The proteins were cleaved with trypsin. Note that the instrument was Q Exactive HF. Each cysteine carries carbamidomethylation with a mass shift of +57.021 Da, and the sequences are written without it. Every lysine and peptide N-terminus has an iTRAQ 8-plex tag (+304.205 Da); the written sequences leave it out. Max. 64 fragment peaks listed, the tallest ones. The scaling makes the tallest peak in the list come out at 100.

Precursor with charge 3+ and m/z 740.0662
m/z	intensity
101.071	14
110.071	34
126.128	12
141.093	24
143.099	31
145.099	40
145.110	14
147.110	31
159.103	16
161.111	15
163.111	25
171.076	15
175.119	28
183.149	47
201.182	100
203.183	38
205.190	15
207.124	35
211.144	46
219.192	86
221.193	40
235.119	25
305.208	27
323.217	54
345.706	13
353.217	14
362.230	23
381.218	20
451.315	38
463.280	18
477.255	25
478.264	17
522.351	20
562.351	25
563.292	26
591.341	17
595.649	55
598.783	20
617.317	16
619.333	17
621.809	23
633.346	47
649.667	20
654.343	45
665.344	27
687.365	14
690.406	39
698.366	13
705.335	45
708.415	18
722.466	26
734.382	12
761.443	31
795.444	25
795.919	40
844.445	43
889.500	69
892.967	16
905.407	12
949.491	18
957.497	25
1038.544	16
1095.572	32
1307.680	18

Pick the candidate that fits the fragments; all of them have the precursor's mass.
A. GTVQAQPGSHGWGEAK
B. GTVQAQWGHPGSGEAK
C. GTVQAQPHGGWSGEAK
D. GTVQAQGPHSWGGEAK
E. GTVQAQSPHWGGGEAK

C
Compare the matched b and y ions: 10 for A, 11 for B, 14 for C, 11 for D and 10 for E.

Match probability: 99%
Fragment matches: y(1) +K at 451.32; y(2) +A at 522.35; y(4) +GE at 708.42; y(5) +S at 795.44; y(7) +GW at 1038.54; y(8) +G at 1095.57; y(10)++ +PH at 665.34; b(1) +G at 362.23; b(2) +T at 463.28; b(3) +V at 562.35; b(4) +Q at 690.41; b(5) +A at 761.44; b(6) +Q at 889.50; b(10)++ at 619.33; y(4)-H2O++ at 345.71; precursor-NH3+++ at 734.38; Imm-Q at 101.07; Imm-H at 110.07; tag ion at 305.21